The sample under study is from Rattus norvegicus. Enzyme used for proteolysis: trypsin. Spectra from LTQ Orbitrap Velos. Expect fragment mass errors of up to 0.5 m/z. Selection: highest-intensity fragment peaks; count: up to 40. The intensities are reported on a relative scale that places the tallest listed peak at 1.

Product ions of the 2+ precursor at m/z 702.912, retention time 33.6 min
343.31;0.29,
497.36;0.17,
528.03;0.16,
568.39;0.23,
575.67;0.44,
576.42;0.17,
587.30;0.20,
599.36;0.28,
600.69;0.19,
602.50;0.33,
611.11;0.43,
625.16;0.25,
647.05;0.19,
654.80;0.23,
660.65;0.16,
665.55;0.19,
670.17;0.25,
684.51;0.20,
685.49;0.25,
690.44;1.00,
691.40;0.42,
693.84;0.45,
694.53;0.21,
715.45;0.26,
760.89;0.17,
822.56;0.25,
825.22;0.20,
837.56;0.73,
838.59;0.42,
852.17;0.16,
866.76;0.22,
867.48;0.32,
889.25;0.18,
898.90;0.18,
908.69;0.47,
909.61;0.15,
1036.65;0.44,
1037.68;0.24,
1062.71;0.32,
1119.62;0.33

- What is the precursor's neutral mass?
  1403.809 Da, the result of (m/z minus 1.00728) times 2.

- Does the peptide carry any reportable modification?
  None to report.

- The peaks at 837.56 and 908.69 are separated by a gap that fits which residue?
  The match is alanine (A): gap 71.13, residue mass 71.04.

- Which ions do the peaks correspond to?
  y3 = 343.31, b6 = 497.36, b7 = 568.39, y11^2 = 575.67, y5-NH3 = 576.42, y12^2 = 611.11, y6 = 690.44, y6 M+1 = 691.40, prec-H2O^2 = 693.84, b8 = 715.45, y7 = 837.56, y7 M+1 = 838.59, y8 = 908.69, y8 M+1 = 909.61, y10 = 1036.65, y10 M+1 = 1037.68, b11 = 1062.71

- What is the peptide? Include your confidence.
  1. ALALGAAFPLHAPR 99%

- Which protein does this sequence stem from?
  Similar to RGS9-1 anchor protein (Predicted) (Rgs9bp, A6JAC0), residues 96 to 109.

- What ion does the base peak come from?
  The peak at m/z 690.44 is assigned to y6, which represents the last 6 residues (PLHAPR), charge 1+.

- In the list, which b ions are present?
  b6, b7, b8 and b11.